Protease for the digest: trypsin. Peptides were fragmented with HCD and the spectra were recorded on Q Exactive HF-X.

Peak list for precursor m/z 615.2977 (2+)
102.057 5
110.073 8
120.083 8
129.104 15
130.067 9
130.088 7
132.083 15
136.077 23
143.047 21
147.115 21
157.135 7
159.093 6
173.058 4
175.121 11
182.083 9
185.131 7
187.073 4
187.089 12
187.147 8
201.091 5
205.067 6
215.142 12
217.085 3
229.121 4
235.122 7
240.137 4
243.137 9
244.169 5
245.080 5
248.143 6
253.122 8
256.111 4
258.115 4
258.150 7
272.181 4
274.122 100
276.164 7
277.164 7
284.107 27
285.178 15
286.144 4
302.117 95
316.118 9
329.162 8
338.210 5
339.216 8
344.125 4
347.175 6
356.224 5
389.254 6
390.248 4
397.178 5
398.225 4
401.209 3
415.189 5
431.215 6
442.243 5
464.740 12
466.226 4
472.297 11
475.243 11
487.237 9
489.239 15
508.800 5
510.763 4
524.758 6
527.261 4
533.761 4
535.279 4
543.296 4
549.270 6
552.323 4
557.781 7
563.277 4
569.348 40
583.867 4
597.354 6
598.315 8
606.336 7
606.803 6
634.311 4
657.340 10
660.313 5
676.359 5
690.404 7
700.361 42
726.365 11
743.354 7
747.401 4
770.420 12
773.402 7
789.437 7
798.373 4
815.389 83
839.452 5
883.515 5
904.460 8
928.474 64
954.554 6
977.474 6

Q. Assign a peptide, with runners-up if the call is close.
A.
- DWIDGRPHAY, almost certain

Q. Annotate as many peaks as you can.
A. y1 at 182.08 | y2 at 253.12 | y4 at 487.24 | y6 at 700.36 | y7 at 815.39 | y8 at 928.47 | y8^2 at 464.74 | y9^2 at 557.78 | b2 at 302.12 | b6 at 743.35 | b8 at 977.47 | b8^2 at 489.24 | b9^2 at 524.76 | y9-NH3^2 at 549.27 | b2-H2O at 284.11 | a2 at 274.12 | internal DG at 173.06 | internal ID at 229.12 | internal PH at 235.12 | internal IDG at 286.14 | internal DGR at 329.16 | internal IDGR at 442.24 | H immonium at 110.07 | Y immonium at 136.08 | W immonium at 159.09

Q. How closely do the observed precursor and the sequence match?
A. The error is +14.9 ppm, given a calculated m/z of 615.2885.

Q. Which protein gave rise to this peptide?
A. Small ribosomal subunit protein uS14 (rpsN, A0AB35FWS2, Leuconostoc gelidum), residues 52 to 61.

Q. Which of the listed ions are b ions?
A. b2, b6, b8 and b9.